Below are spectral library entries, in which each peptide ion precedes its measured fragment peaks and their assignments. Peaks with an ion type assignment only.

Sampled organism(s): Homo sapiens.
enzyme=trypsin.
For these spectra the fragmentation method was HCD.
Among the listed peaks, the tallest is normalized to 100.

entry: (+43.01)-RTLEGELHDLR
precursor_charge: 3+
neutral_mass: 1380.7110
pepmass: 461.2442
mz: [158.092, 175.119, 187.071, 187.144, 200.114, 201.123, 215.139, 223.155, 229.118, 251.150, 253.093, 270.648, 271.176, 273.167, 284.135, 288.203, 301.162, 327.190, 366.177, 382.706, 386.204, 386.251, 397.219, 403.230, 414.246, 420.223, 455.240, 455.569, 515.293, 523.262, 526.261, 539.252, 540.288, 543.289, 547.763, 572.315, 583.282, 600.310, 653.374, 701.358, 712.326, 729.352, 764.400, 782.418, 814.442, 825.408, 839.439, 842.438, 968.477]
intensity: [6, 20, 4, 4, 3, 3, 3, 4, 3, 6, 11, 67, 4, 3, 4, 100, 6, 13, 6, 4, 2, 3, 4, 43, 15, 4, 7, 7, 2, 4, 5, 2, 54, 15, 2, 3, 8, 27, 11, 19, 21, 52, 3, 2, 10, 5, 5, 10, 3]
label: ["y(1)-17", "y(1)", "internal-EG", "internal-TL-28", "b(1)", "internal-DL-28", "internal-TL", "internal-LH-28", "internal-DL", "internal-LH", "internal-HD", "y(4)^2", "y(2)-17", "a(2)", "b(2)-17", "y(2)", "b(2)", "y(5)^2", "internal-LHD", "y(6)-18^2", "y(3)-17", "a(3)", "b(3)-17", "y(3)", "b(3)", "y(7)^2", "precursor-18^3", "precursor-17^3", "a(4)", "y(4)-17", "b(4)-17", "b(9)-17^2", "y(4)", "b(4)", "b(9)^2", "a(5)", "b(5)-17", "b(5)", "y(5)", "a(6)", "b(6)-17", "b(6)", "y(6)-18", "y(6)", "a(7)", "b(7)-17", "y(7)", "b(7)", "y(8)"]
Certainty: almost certain

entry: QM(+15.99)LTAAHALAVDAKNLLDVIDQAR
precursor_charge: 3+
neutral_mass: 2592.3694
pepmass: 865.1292
mz: [175.119, 200.139, 259.074, 276.101, 374.214, 473.209, 489.241, 503.762, 602.326, 610.806, 642.867, 646.327, 678.384, 701.393, 710.374, 735.896, 767.890, 816.421, 820.951, 823.940, 824.433, 843.797, 859.134, 859.459, 877.491, 913.013, 929.505, 936.464, 938.486, 981.542, 1007.495, 1017.060, 1042.587, 1052.577, 1103.104, 1106.569, 1156.631, 1159.648, 1221.594, 1284.719, 1292.634, 1309.650, 1470.793]
intensity: [5, 7, 6, 9, 15, 3, 7, 6, 10, 7, 5, 3, 16, 18, 4, 5, 7, 28, 3, 3, 7, 7, 56, 100, 4, 7, 30, 4, 4, 11, 6, 8, 19, 11, 12, 6, 27, 14, 6, 3, 5, 4, 4]
label: ["y(1)", "internal-AK", "b(2)-17", "b(2)", "y(3)", "b(4)-17", "y(4)", "b(10)-18^2", "y(5)", "b(12)-18^2", "y(11)^2", "b(13)-18^2", "y(12)^2", "y(6)", "b(14)-18^2", "y(13)^2", "b(15)-17^2", "y(7)", "y(15)^2", "b(16)-18^2", "b(16)-17^2", "precursor-64^3", "precursor-18^3", "precursor-17^3", "y(16)^2", "y(17)^2", "y(8)", "b(9)-17", "b(18)-17^2", "y(18)^2", "b(10)-17", "y(19)^2", "y(9)", "y(20)^2", "y(21)^2", "b(11)-17", "y(10)", "y(22)^2", "b(12)-17", "y(11)", "b(13)-17", "b(13)", "y(13)"]
Certainty: almost certain

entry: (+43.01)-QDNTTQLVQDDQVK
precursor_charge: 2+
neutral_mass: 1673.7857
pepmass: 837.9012
mz: [129.103, 130.087, 144.077, 147.113, 172.072, 216.098, 244.093, 246.181, 287.099, 331.125, 356.229, 357.213, 359.121, 374.241, 384.115, 401.141, 484.179, 485.162, 487.175, 489.267, 502.190, 585.228, 604.295, 713.293, 714.342, 715.329, 731.298, 732.353, 827.359, 831.421, 844.381, 927.477, 944.504, 1054.558, 1055.544, 1072.567, 1173.610, 1274.671, 1371.667, 1388.710, 1389.707, 1486.700, 1503.722, 1504.735]
intensity: [12, 9, 17, 15, 33, 7, 4, 12, 10, 9, 4, 8, 11, 13, 7, 7, 11, 18, 4, 30, 31, 25, 39, 8, 12, 26, 4, 84, 10, 100, 26, 4, 81, 7, 33, 31, 47, 21, 6, 4, 7, 9, 23, 24]
label: ["y(1)-18", "y(1)-17", "a(1)", "y(1)", "b(1)", "internal-NT", "internal-QD", "y(2)", "b(2)", "internal-DNT", "y(3)-18", "y(3)-17", "internal-QDD", "y(3)", "b(3)-17", "b(3)", "b(4)-18", "b(4)-17", "internal-QDDQ", "y(4)", "b(4)", "b(5)-18", "y(5)", "b(6)-18", "y(6)-18", "y(6)-17", "b(6)", "y(6)", "b(7)-17", "y(7)", "b(7)", "y(8)-17", "y(8)", "y(9)-18", "y(9)-17", "y(9)", "y(10)", "y(11)", "y(12)-17", "y(12)", "y(12) 13C", "y(13)-17", "y(13)", "y(13) 13C"]
Certainty: almost certain